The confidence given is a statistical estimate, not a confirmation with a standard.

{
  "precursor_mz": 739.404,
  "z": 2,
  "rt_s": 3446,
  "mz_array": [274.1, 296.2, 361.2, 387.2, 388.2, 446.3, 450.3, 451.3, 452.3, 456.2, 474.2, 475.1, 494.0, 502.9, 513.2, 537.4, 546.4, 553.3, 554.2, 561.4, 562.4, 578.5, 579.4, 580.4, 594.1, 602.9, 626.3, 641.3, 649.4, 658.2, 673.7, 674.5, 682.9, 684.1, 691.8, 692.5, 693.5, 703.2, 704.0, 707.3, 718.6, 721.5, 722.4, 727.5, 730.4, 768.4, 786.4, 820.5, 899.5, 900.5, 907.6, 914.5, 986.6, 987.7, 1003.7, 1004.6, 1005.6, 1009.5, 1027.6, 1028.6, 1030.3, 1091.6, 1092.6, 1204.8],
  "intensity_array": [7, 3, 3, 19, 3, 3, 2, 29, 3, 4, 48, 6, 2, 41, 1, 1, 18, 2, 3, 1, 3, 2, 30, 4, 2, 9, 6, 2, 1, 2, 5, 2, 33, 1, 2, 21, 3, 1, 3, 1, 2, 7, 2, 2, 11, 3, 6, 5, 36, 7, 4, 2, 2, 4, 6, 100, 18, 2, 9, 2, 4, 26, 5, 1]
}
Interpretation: [Acetyl]-AC[Carbamidomethyl]LSPSQLQK[TMTpro] - almost certain, 99%
Formula: C57[13C]7H109N15[15N]2O20S
Monoisotopic mass: 1476.7931 Da
Matched intensity: 88%
Protein match: Phytanoyl-CoA dioxygenase domain-containing protein 1 (PHYHD1, Q5SRE7)
Protein's organism: Homo sapiens
Order not fixed by the main ion series: none
Peak annotations:
274.1  b2
387.2  b3
388.2  b3 isotope
446.3  a4
451.3  y1
452.3  y1 isotope
456.2  b4-H2O
474.2  b4
475.1  b4 isotope
502.9  y6^2
546.4  y7^2
553.3  b5-H2O
561.4  y2-H2O
562.4  y2-NH3
579.4  y2
580.4  y2 isotope
602.9  y8^2
641.3  b6-NH3
658.2  b6
682.9  y9^2
692.5  y3
693.5  y3 isotope
730.4  precursor-H2O^2
768.4  b7-H2O
786.4  b7
820.5  y4
899.5  b8
900.5  b8 isotope
907.6  y5
987.7  y6-NH3
1004.6  y6
1005.6  y6 isotope
1009.5  b9-H2O
1027.6  b9
1028.6  b9 isotope
1091.6  y7
1092.6  y7 isotope

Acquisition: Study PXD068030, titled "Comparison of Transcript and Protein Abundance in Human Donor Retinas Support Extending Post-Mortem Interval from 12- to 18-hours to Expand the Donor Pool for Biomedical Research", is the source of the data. Species sampled: Homo sapiens. The study tested whether extending the post-mortem interval from 12 to 18 hours changes transcript and protein abundance in human donor retinas. Paired eyes from 7 donors were used: the right eye retina was preserved at 12 hours and the left eye at 18 hours. Proteins were measured by TMTpro 16-plex quantitative proteomics, with all samples in one multiplex split into high-pH fractions. Conditions of this sample: material: retina (macular punch inferior to fovea); mixed in multiplex: post-mortem interval 12 h and 18 h, 7 donors; fraction: high pH fraction 21% acetonitrile. The proteins were cleaved with trypsin. Fragment spectra were generated by CID and measured on Orbitrap Eclipse. Low-resolution MS/MS; allow 0.5 m/z on fragment masses.